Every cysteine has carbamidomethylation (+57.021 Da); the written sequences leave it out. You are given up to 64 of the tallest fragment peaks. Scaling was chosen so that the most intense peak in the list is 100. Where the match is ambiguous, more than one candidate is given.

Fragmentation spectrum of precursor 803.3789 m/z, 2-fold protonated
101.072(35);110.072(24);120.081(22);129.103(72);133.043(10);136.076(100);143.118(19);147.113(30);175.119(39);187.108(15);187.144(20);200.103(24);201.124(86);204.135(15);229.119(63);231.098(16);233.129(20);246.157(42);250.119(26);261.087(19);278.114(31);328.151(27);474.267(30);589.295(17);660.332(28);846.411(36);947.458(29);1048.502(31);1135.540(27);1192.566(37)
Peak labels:
- y1, 175.119
- a2, 201.124
- b2, 229.119
- y2, 246.157
- y4, 474.267
- y5, 589.295
- y6, 660.332
- y7, 846.411
- y8, 947.458
- y9, 1048.502
- y10, 1135.540
- y11, 1192.566
Best match: DLANGSTTWADVEAR
Certainty: 0.99
Mods: none
Chemical formula: C67H104N20O26
Calculated monoisotopic mass: 1604.7431 Da
Intensity explained: 47%
Bond coverage: 11 of 14
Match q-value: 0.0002
Precursor neutral mass: 1604.743 Da
Residues whose order the peaks leave open: D1-L2, A3-N4, V12-E13

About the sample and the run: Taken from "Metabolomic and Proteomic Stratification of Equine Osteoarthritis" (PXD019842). The sample analysed here came from Equus caballus. The sample: material: synovial fluid; extract: ProteoMiner depleted. Enzymatic digestion was performed using trypsin. Note that the instrument was Q Exactive.